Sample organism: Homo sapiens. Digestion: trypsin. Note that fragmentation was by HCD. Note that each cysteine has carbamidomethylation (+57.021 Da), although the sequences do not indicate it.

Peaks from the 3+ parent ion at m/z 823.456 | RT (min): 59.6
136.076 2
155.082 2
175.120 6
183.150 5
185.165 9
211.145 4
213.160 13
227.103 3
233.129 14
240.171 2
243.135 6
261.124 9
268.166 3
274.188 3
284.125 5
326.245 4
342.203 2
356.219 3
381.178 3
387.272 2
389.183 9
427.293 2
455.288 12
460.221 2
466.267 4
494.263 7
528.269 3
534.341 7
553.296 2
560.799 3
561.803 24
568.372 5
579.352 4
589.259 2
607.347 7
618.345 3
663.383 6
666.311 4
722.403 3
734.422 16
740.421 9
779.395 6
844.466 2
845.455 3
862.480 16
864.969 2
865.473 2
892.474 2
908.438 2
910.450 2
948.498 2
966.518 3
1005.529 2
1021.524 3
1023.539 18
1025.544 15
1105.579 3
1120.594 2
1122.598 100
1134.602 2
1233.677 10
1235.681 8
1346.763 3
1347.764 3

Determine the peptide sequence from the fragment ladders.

The precursor ion (m/z 823.456, charge 3+) has a neutral mass of 2467.346 Da.

Starting from water plus a proton (19.018), the y series reads from the C-terminus:
y1 175.120: +156.102 = R
y2 274.188: +99.068 = V
y3 387.272: +113.084 = L/I
y4 534.341: +147.069 = F
y5 663.383: +129.042 = E
y6 734.422: +71.039 = A
y7 862.480: +128.058 = Q
y8 1025.544: +163.064 = Y
y9 1122.598: +97.054 = P
y10 1235.681: +113.083 = L/I
Taking the last y ion from MH+ leaves 1232.67 = a gap, not read here

The b ladder begins at 1.007 (a proton) and is read from the N-terminus:
b2 213.160: +212.153 = a gap that could be L/I + V
b3 326.245: +113.085 = L/I
b4 455.288: +129.043 = E
b5 568.372: +113.084 = L/I
b7 740.421: +172.049 = a gap that could be D + G
b9 966.518: +226.097 = a gap that could be E + P
b10 1023.539: +57.021 = G
b11 1120.594: +97.055 = P
b12 1233.677: +113.083 = L/I
b13 1346.763: +113.086 = L/I

Sequence with mass gaps: [gap 212.153]LEL[gap 172.049][gap 226.097]GPLLPYQAEFLVR. I and L are not distinguished.

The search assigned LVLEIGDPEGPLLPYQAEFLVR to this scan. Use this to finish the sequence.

212.153: LV, 212.152 by calculation
172.049: GD, 172.048 by calculation
226.097: PE, 226.095 by calculation
The peptide's calculated mass is 2467.336 Da.

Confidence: near certain, 99%
Marked peaks:
1122.598: y9
561.803: y9 2+
1023.539: b10
734.422: y6
862.480: y7
1025.544: y8
233.129: PY-CO internal
213.160: b2
455.288: b4
1233.677: b12
740.421: b7
389.183: PYQ internal
185.165: a2
261.124: PY internal
1235.681: y10
607.347: PEGPLL internal
534.341: y4
494.263: PEGPL internal
663.383: y5
175.120: y1
243.135: LE internal
284.125: PEG internal
568.372: b5
183.150: PL-CO internal
326.245: b3
211.145: PL internal
618.345: y10 2+
356.219: LEI internal
274.188: y2
966.518: b9
227.103: PE internal
722.403: b7-H2O
845.455: y7-NH3
1347.764: b13 isotope
1346.763: b13
268.166: GPL internal
1105.579: y9-NH3
381.178: PEGP internal
387.272: y3
865.473: y15 2+ isotope
342.203: VLE internal
155.082: GP internal
460.221: PYQA internal
1005.529: b10-H2O
948.498: b9-H2O
136.076: imm. Y
427.293: a4
1120.594: b11
589.259: PYQAE internal
844.466: y7-H2O
864.969: y15 2+